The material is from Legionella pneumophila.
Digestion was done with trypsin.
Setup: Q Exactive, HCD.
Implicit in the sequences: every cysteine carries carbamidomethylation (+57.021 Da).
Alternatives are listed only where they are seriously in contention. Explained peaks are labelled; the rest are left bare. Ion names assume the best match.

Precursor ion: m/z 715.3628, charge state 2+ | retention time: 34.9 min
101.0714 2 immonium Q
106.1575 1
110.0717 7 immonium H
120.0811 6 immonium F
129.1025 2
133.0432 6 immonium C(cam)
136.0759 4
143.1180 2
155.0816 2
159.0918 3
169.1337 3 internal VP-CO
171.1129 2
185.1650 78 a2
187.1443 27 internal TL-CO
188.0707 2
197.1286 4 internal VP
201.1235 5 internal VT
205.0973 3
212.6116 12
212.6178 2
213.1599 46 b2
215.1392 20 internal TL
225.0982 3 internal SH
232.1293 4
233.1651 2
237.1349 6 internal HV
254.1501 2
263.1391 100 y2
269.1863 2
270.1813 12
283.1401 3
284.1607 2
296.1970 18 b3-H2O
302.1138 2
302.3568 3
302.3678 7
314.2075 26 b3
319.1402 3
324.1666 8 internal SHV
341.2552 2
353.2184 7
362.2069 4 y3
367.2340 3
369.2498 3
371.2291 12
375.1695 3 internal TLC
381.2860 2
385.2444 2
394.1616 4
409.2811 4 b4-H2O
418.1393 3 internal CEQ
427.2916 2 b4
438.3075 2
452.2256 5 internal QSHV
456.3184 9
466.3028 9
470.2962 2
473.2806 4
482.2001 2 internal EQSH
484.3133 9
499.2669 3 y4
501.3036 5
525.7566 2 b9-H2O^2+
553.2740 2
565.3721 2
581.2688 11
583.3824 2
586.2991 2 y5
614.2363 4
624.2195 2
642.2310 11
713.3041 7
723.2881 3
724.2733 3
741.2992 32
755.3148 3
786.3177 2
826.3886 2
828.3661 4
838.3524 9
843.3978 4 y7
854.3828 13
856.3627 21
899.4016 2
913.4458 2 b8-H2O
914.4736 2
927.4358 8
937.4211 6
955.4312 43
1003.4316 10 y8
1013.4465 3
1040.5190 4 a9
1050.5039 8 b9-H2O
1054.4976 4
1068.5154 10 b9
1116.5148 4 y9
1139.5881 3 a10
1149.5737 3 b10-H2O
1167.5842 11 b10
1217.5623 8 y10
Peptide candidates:
* IVTLCEQSHVPF (prob. 0.99)
Modifications: only the fixed ones
Calculated mass: 1428.7071 Da
Precursor mass error: +2.7 ppm
Bond coverage: 8 of 11
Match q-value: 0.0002
Termini: one end was not made by the enzyme